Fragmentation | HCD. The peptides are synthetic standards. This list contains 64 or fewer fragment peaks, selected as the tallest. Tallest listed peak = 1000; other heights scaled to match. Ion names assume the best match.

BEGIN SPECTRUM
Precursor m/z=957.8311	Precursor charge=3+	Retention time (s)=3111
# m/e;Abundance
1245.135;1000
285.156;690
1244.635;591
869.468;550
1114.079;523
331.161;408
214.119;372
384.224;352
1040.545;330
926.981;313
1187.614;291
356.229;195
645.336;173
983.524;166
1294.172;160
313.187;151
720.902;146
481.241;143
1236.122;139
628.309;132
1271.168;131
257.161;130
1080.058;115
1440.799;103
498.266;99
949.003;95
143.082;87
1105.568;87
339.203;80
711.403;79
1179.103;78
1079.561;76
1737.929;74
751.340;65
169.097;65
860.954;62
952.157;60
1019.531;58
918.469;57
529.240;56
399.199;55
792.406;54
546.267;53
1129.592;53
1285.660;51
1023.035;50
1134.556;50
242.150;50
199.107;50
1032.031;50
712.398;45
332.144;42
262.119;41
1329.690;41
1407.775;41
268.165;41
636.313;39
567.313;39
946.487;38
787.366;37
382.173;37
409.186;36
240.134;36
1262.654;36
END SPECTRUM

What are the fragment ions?
331.161 y3 +PTN; 711.403 y7; 1440.799 y13; 720.902 y13^2+; 1737.929 y16 +PAE; 869.468 y16^2+; 926.981 y17^2+ +D; 983.524 y18^2+ +I; 1040.545 y19^2+ +N; 1114.079 y20^2+ +F; 1187.614 y21^2+ +F; 1244.635 y22^2+ +N; 1294.172 y23^2+ +V; 1329.690 y24^2+ +A; 143.082 b2 +AA; 214.119 b3 +A; 285.156 b4 +A; 384.224 b5 +V; 498.266 b6 +N; 645.336 b7 +F; 792.406 b8 +F; 1019.531 b10 +NI; 1134.556 b11 +D; 1271.168 b24^2+; 860.954 y16-17^2+; 918.469 y17-17^2+; 1032.031 y19-17^2+; 1105.568 y20-17^2+; 1179.103 y21-17^2+; 1236.122 y22-17^2+; 1285.660 y23-17^2+; 481.241 b6-17; 628.309 b7-17; 1262.654 b24-17^2+; 257.161 a4; 356.229 a5; 952.157 parent-17^3+; 169.097 int. PA; 199.107 int. PT; 242.150 int. AAV; 262.119 int. NF; 268.165 int. PLG; 313.187 int. AAAV; 409.186 int. NFF; 1245.135 y22^2+ 13C

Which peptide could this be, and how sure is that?
AAAAVNFFNIDPAEPELRPHPLGIPTN - high

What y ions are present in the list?
y3, y7, y13, y16, y17, y18, y19, y20, y21, y22, y23 and y24.

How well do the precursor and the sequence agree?
Error in ppm: 0.0 (calculated m/z 957.8311).

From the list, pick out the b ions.
b2, b3, b4, b5, b6, b7, b8, b10, b11 and b24.